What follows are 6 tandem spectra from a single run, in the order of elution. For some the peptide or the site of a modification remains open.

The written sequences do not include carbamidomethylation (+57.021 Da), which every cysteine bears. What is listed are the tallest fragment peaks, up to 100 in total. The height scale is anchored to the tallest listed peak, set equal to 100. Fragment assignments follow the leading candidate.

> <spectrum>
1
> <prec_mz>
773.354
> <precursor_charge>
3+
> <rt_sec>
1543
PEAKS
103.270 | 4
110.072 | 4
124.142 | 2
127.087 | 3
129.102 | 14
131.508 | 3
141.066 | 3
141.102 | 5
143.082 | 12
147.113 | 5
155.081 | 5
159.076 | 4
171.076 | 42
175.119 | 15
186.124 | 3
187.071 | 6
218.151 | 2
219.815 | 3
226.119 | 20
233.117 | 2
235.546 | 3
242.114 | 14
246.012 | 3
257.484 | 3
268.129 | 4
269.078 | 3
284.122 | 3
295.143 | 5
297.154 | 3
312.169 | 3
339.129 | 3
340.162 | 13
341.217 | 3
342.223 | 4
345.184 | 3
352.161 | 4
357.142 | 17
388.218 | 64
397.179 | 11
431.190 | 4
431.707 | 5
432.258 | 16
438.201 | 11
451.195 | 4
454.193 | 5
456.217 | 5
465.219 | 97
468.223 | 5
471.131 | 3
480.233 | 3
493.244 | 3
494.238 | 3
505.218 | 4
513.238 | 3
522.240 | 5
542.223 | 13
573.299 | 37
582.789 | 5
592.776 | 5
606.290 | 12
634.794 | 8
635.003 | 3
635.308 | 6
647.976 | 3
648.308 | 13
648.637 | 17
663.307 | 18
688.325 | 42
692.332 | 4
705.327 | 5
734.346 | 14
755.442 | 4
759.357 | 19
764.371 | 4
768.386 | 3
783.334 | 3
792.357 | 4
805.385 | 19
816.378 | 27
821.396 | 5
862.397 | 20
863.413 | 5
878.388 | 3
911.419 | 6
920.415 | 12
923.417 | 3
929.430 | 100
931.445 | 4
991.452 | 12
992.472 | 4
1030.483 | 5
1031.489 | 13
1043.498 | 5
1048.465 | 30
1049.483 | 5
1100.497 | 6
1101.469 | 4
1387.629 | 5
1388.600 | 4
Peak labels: 663.31 y_6 | 129.10 y_1-H2O | 634.79 b_11^2+ | 147.11 y_1 | 468.22 b_8^2+ | 992.47 b_9 | 792.36 b_14^2+ | 783.33 b_14-H2O^2+ | 218.15 y_2
First choice: KFEKTEDGGEFEEGASEN(+0.98)NAK isolated at M+1 (long shot); alternatively KFEKTEDGGEFEEGASENNAK isolated at M+2 (long shot); alternatively KFEKTEDGGEFEEGASENN(+0.98)AK isolated at M+1 (long shot)

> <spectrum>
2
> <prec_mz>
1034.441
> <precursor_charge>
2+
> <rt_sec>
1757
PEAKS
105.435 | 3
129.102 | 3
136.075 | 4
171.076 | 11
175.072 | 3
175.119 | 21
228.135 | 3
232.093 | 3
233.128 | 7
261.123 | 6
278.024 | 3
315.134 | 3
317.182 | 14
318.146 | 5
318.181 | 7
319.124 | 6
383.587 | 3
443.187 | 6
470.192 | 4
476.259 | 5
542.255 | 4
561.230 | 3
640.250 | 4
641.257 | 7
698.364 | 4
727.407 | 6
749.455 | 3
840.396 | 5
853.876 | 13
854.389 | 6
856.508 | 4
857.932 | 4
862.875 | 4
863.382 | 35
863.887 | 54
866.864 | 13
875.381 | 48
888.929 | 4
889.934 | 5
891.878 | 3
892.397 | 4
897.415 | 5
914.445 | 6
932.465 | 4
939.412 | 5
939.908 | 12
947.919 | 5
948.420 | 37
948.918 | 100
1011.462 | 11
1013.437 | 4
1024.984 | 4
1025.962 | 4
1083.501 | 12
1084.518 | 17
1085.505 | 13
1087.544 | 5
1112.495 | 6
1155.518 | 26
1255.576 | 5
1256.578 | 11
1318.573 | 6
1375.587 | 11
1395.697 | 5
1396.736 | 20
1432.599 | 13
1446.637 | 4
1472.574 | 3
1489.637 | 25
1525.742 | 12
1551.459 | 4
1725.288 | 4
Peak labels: 875.38 y_19^2+ | 1155.52 y_13 | 1489.64 y_17 | 175.12 y_1 | 866.86 y_19-NH3^2+ | 1432.60 y_16 | 1375.59 y_15 | 1011.46 y_11 | 1318.57 y_14 | 319.12 b_4 | 840.40 y_8 | 318.15 int(PYG) | 476.26 y_4 | 897.42 y_9 | 136.08 immonium Y | 561.23 b_6-H2O | 232.09 b_3 | 175.07 b_2
First choice: SSGSPYGGGYGSGGGSGGYGSR(+0.98)R (very likely)

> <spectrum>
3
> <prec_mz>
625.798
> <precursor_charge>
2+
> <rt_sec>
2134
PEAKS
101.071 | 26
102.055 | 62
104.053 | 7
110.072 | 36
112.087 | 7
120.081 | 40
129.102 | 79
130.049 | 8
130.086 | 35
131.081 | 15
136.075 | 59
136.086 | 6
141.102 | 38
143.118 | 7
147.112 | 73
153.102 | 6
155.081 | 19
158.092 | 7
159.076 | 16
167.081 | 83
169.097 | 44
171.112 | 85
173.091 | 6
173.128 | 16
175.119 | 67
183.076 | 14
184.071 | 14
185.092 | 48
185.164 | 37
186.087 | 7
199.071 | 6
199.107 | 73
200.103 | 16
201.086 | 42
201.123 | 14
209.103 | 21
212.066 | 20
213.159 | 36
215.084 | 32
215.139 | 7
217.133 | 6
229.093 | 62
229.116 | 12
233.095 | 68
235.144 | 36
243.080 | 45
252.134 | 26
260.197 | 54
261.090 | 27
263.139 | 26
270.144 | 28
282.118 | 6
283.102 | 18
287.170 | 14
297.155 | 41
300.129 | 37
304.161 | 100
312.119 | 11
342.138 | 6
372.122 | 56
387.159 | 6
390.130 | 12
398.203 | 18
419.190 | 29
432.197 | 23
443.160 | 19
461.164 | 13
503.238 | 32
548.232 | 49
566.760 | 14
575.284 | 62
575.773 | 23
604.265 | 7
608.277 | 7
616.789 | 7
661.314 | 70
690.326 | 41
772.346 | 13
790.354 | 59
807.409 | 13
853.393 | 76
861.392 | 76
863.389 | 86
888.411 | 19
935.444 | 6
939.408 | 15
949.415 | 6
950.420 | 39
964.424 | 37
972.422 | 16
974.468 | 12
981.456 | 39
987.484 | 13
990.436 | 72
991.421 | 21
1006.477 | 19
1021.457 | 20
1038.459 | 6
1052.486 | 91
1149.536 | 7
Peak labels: 1052.49 y_9 | 171.11 a_2 | 129.10 y_1-H2O | 853.39 y_7 | 147.11 y_1 | 199.11 b_2 | 102.06 immonium E | 136.08 immonium Y | 260.20 y_2 | 297.16 int(PAQ) | 690.33 y_6 | 981.46 y_8 | 964.42 y_8-NH3 | 130.09 y_1-NH3 | 270.14 b_3 | 252.13 b_3-H2O | 101.07 immonium Q | 398.20 b_4 | 566.76 y_10-NH3^2+ | 1149.54 y_10 | 616.79 p-H2O^2+
First choice: TPAQYDAS(+27.99)ELK (very likely)

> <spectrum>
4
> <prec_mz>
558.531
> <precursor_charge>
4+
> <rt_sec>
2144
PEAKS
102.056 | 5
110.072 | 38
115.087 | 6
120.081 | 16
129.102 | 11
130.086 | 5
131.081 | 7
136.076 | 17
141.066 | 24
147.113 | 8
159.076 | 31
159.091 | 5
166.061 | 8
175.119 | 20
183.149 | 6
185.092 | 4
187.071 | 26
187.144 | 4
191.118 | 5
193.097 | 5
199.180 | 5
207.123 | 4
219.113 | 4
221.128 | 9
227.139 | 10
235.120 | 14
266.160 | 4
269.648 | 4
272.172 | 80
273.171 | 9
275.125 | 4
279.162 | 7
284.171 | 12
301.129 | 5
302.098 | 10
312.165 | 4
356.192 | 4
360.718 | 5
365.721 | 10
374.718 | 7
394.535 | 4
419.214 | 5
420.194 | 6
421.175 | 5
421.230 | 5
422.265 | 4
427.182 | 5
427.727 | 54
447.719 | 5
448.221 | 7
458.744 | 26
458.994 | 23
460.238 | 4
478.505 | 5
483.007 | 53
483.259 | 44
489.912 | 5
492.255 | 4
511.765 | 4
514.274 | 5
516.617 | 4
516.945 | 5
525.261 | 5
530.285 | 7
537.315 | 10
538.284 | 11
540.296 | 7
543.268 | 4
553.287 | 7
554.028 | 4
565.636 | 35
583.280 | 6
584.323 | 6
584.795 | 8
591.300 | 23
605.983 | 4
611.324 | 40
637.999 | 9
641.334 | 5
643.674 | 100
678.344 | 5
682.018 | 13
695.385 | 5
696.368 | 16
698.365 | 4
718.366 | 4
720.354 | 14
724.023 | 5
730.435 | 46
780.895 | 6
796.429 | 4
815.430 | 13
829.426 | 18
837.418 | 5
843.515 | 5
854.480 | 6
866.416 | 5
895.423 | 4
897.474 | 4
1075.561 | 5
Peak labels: 643.67 y_16^3+ | 272.17 y_2 | 427.73 y_7^2+ | 483.01 y_16^4+ | 483.26 y_16^4+ isotope | 611.32 y_15^3+ | 110.07 immonium H | 565.64 y_14^3+ | 159.08 a_2 | 187.07 b_2 | 591.30 y_10^2+ | 175.12 y_1 | 120.08 immonium F | 696.37 y_12^2+ | 720.35 y_18^3+ | 235.12 int(PH) | 682.02 y_17^3+ | 538.28 int(PLPTE) | 302.10 b_3 | 279.16 y_4^2+ | 420.19 b_7^2+ | 583.28 int(PAERE) | 837.42 y_7-NH3 | 427.18 int(EPAE) | 102.06 immonium E | 525.26 b_9^2+ | 419.21 y_7-NH3^2+ | 516.62 y_13^3+ | 511.77 y_17^4+ | 394.54 y_10^3+ | 554.03 p-NH3^4+ | 207.12 int(PH-CO)
First choice: ADDPHFRPLPTEPAEREPR isolated at M+1 (near certain)

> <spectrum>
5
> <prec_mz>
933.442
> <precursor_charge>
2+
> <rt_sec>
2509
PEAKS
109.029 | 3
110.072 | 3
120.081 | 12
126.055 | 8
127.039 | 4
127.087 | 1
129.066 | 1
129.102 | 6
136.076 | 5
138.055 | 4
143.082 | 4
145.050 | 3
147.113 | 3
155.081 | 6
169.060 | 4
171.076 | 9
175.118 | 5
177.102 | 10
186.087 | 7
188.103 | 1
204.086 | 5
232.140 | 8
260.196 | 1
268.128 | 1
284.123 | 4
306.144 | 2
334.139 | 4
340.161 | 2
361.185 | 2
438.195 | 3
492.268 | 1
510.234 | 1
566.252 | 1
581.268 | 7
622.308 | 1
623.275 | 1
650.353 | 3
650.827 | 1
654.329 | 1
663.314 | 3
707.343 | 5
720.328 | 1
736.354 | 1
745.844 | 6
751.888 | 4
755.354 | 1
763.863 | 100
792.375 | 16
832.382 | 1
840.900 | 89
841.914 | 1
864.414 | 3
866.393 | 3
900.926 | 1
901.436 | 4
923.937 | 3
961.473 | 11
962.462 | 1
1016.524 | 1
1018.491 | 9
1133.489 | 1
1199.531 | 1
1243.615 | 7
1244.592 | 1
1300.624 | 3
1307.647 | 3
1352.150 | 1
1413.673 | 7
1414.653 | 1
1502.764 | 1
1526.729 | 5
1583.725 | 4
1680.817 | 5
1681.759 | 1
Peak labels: 763.86 y_15^2+ | 840.90 y_17^2+ | 792.38 y_16^2+ | 961.47 y_9 | 1018.49 y_10 | 171.08 int(GP(+15.99)) | 232.14 y_2 | 1413.67 y_14 | 581.27 y_5 | 186.09 b_2 | 1243.62 y_12 | 155.08 int(PG) | 175.12 y_1 | 1526.73 y_15 | 1680.82 y_17 | 136.08 immonium Y | 707.34 y_14^2+ | 143.08 int(GP(+15.99)-CO) | 284.12 int(GP(+15.99)P(+15.99)) | 169.06 b_2-NH3 | 1583.73 y_16 | 438.20 int(PGP(+15.99)P(+15.99)G) | 864.41 y_8 | 1300.62 y_13 | 340.16 b_4 | 361.19 y_3 | 650.83 y_13^2+ | 268.13 int(PGP(+15.99)) | 622.31 y_12^2+ | 720.33 b_8 | 127.09 int(PG-CO) | 566.25 b_6 | 755.35 y_15-NH3^2+ | 832.38 y_17-NH3^2+ | 623.28 b_7
First choice: GQPGP(+15.99)P(+15.99)GPQGPP(+15.99)GIGYEGR (likely)

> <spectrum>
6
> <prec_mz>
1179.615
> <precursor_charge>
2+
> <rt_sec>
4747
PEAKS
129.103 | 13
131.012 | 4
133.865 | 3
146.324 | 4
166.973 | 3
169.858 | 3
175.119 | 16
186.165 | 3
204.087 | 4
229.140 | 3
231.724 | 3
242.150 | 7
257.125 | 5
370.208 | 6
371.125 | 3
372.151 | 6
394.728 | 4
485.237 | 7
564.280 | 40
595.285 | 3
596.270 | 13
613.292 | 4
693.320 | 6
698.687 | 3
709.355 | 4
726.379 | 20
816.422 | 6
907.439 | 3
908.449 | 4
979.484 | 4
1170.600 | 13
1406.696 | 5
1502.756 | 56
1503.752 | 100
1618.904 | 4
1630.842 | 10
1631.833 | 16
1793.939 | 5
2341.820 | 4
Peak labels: 1503.75 y_12 isotope | 1502.76 y_12 | 564.28 y_4 | 726.38 b_6 | 175.12 y_1 | 1631.83 y_13 isotope | 596.27 b_5-NH3 | 1630.84 y_13 | 242.15 b_2 | 485.24 int(QENL) | 370.21 b_3 | 372.15 int(QEN) | 693.32 y_5 | 257.13 int(QQ) | 709.36 b_6-NH3 | 613.29 b_5 | 595.29 b_5-H2O
First choice: LQQENLKPQEQLTLEPYER isolated at M+2 (long shot); alternatively LQQENLKPQ(+0.98)EQLTLEPYER isolated at M+1 (long shot); alternatively LQQENLKPQEQ(+0.98)LTLEPYER isolated at M+1 (long shot)

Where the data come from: The sample derives from Homo sapiens. Label-free proteomic comparison of the two craniopharyngioma subtypes, adamantinomatous (ACP) and papillary (PCP), using frozen tumor tissue. Six ACP and six PCP tumors were each analysed by single-run LC-MS/MS to find subtype-associated protein changes. Frozen tumor tissue digested with trypsin; label-free nanoLC-MS/MS on Ultimate 3000 RSLC with EASY-Spray C18 50 cm column coupled to Q Exactive Plus, data-dependent top-15 HCD acquisition. Conditions of this sample: material: tumor tissue; clinical group: adamantinomatous craniopharyngioma. For digestion, trypsin was used. The peptide ions were fragmented by HCD; the mass spectrometer was Q Exactive Plus.